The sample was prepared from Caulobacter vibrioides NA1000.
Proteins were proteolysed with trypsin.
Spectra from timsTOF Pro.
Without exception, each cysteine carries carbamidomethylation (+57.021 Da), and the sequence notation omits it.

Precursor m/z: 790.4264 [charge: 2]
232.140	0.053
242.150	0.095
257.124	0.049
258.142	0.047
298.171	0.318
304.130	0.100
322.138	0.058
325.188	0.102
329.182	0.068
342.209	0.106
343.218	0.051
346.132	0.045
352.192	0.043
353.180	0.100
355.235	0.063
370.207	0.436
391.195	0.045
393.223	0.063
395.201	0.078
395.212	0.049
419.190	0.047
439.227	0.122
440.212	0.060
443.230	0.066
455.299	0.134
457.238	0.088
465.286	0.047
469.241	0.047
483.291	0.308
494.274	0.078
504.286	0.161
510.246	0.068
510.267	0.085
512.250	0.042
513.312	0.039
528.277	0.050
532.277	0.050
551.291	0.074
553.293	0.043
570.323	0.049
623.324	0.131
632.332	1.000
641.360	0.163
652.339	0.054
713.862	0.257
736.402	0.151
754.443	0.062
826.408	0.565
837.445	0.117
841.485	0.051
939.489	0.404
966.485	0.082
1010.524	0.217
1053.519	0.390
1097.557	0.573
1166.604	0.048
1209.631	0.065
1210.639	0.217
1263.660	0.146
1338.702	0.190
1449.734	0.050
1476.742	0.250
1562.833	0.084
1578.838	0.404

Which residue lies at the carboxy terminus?
Arginine [R].

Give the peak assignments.
y3+ +FAR: 393.223
y5+ +SA: 551.291
y6+ +T: 652.339
y8+ +SS: 826.408
y9+ +L: 939.489
y10+ +A: 1010.524
y11+ +S: 1097.557
y12+ +I: 1210.639
y14+ +GA: 1338.702
b2+ +LQ: 242.150
b4+ +GA: 370.207
b5+ +I: 483.291
b6+ +S: 570.323
b7+ +A: 641.360
b8+ +L: 754.443
y13-H2O+: 1263.660
y13-H2O++: 632.332
y15-NH3+: 1449.734
b4-NH3+: 353.180
b6-NH3+: 553.293
a5+: 455.299
internal QGA: 257.124
internal GAIS: 329.182

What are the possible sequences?
LQGAISALSSTSAFAR
Estimated probability: 0.99
Next best: none close

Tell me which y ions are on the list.
y3, y5, y6, y8, y9, y10, y11, y12 and y14.